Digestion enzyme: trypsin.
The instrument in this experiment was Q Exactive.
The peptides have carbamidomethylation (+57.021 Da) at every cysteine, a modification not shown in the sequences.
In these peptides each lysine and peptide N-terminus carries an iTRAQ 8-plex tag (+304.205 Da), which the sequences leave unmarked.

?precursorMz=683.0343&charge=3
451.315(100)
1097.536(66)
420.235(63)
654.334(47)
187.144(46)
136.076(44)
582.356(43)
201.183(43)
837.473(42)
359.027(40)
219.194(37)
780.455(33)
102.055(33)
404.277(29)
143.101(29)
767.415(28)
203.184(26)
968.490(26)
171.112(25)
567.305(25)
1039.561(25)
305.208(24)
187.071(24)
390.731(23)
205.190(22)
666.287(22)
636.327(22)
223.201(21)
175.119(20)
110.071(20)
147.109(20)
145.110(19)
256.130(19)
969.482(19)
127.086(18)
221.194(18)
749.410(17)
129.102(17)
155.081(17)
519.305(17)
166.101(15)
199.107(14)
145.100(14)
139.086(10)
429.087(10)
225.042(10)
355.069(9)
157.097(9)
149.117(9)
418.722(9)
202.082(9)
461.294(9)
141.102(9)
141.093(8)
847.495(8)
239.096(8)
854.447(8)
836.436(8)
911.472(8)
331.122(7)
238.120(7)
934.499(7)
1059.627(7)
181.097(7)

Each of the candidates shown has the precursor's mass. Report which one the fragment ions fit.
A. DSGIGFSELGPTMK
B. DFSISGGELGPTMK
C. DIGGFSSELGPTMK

B.

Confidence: firm
What each peak is:
* 102.055 = imm E
* 202.082 = int. SGG
* 256.130 = int. GPT
* 305.208 = tag ion
* 331.122 = int. SGGE
* 390.731 = y4^2+
* 420.235 = b1
* 451.315 = y1
* 567.305 = b2
* 582.356 = y2
* 636.327 = b3-18
* 654.334 = b3
* 749.410 = b4-18
* 767.415 = b4
* 780.455 = y4
* 836.436 = b5-18
* 837.473 = y5
* 854.447 = b5
* 911.472 = b6
* 968.490 = b7
* 1097.536 = b8